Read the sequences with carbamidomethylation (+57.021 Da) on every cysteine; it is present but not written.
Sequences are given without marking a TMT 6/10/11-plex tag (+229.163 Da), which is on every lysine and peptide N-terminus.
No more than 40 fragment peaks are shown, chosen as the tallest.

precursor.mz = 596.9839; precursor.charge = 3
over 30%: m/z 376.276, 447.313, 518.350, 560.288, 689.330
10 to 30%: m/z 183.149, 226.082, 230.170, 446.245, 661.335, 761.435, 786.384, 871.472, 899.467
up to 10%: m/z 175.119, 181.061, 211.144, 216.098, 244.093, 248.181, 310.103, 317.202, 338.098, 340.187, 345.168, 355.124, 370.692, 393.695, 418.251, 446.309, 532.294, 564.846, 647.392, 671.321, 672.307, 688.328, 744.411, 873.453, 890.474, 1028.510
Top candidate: SENEPIENEAAK (99%)
Chemical formula: C70[13C]8H127N17[15N]2O28 | Theoretical neutral mass: 1787.9307 Da | Precursor error: -0.5 ppm | Explained intensity: 91% | Taxon: Homo sapiens | Measured neutral mass: 1787.930 Da | Order taken from the database: none
Peaks accounted for: {"689.33": "b4", "447.31": "y2", "518.35": "y3", "376.28": "y1", "560.29": "b3", "230.17": "cleaved tag", "661.34": "a4", "899.47": "b6", "446.25": "b2", "786.38": "b5", "226.08": "int(EN-H2O)", "183.15": "int(PI-CO)", "871.47": "a6", "761.44": "y5", "244.09": "int(EN)", "1028.51": "b7", "647.39": "y4", "890.47": "y6", "211.14": "int(PI)", "317.20": "b1", "532.29": "a3", "873.45": "y6-NH3", "340.19": "int(EPI)", "216.10": "int(EN-CO)", "744.41": "y5-NH3", "671.32": "b4-H2O", "672.31": "b4-NH3", "418.25": "a2"}

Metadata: This sample is of Homo sapiens origin. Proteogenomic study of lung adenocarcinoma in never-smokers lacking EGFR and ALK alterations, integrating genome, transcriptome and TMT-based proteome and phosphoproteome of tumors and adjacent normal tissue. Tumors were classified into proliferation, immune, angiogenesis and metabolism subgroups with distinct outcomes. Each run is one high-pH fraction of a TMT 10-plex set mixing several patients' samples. Recorded for this sample: material: lung tissue; clinical group: never-smoker lung adenocarcinoma without EGFR or ALK alteration; extract: tryptic peptides, high-pH reversed-phase fraction, global proteome; fraction: 24. Peptides were produced with trypsin as the protease. Recorded with HCD fragmentation (instrument: Q Exactive).